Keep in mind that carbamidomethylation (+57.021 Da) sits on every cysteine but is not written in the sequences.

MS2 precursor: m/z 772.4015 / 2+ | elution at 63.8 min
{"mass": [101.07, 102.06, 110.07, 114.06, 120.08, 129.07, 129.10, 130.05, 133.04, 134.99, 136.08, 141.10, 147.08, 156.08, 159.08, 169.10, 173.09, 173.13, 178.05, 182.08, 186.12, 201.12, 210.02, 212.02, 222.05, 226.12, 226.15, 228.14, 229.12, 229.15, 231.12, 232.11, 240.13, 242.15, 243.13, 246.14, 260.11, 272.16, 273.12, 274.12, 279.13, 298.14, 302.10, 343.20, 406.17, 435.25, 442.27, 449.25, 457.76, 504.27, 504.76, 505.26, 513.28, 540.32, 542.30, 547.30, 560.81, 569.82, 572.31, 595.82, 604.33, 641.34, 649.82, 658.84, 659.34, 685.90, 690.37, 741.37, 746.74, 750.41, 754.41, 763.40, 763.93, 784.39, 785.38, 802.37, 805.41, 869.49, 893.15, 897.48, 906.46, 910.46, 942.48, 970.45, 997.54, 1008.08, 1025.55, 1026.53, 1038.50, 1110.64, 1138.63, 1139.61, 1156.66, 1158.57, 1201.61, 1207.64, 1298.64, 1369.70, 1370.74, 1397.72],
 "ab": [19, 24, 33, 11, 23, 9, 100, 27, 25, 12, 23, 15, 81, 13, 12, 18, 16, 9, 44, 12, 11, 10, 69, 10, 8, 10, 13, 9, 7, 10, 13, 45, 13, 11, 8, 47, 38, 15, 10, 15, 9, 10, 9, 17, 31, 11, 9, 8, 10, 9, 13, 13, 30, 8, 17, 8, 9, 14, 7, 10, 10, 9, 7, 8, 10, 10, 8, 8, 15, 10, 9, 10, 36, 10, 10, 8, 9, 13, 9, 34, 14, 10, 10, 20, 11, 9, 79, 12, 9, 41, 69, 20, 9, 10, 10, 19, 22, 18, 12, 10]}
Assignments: y1 +Q (147.08), y2 +V (246.14), y3 +C (406.17), b2 +SA (159.08), b3 +N (273.12), b5 +IR (542.30), b7 +QN (784.39), b8 +L (897.48), b8(2+) (449.25), b9 +Q (1025.55), b9(2+) (513.28), b10 +I (1138.63), b10(2+) (569.82), b11 +C (1298.64), b12 +V (1397.72), y1-H2O (129.07), y1-NH3 (130.05), y2-NH3 (229.12), b9-H2O(2+) (504.27), b9-NH3(2+) (504.76), b10-H2O(2+) (560.81), b12-H2O(2+) (690.37), a8 (869.49), a10 (1110.64), parent-H2O(2+) (763.40), Q immonium (101.07), C(cam) immonium (133.04), b9-NH3(2+) 13C (505.26)
Suggested sequence: SANIRQNLQICVQ, 0.85; SANIRQNLQLCVQ, 0.10
Modified residues: only the fixed ones | Molecular formula: C63H110N22O21S | Mass error: -3.4 ppm | Bonds covered: 9 of 12 | Precursor neutral mass: 1542.788 Da | Stretches of unproven order: S1-A2, I4-R5, Q6-N7

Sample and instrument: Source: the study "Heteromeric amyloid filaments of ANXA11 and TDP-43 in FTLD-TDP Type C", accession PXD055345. The sample was obtained from Homo sapiens. Experimental condition: material: prefrontal cortex, sarkosyl-insoluble filament extract; clinical group: FTLD-TDP type C; extract: sarkosyl-insoluble, chymotrypsin digest; fraction: 4. Digestion was done with chymotrypsin. Spectra were acquired by HCD fragmentation; the instrument was Q Exactive Plus.